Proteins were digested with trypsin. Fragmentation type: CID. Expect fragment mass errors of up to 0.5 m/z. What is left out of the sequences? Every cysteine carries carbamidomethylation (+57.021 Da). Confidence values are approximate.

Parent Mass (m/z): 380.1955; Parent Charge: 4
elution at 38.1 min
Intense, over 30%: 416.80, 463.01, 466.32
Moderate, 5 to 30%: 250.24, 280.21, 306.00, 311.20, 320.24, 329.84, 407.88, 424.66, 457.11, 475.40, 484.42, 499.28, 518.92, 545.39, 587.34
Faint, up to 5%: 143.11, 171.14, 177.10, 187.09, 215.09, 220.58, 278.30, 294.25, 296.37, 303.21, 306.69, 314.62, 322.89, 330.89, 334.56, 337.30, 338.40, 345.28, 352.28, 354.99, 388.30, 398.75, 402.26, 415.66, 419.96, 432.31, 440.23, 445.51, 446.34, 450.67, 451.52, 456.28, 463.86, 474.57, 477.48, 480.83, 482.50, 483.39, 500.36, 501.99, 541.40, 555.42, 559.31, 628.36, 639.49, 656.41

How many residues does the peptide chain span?
Peptide length = 13 residues.

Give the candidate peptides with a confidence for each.
* MDRLAVGFSTHQR [99%]

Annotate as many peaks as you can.
y2: 303.21
y8+++: 311.20
y7++: 416.80
y3: 440.23
y12+++: 463.01
y8++: 466.32
b4-NH3: 499.28
b4-NH3 M+1: 500.36
y4: 541.40
b5: 587.34
y5: 628.36

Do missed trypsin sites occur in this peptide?
Missed after R3; count 1.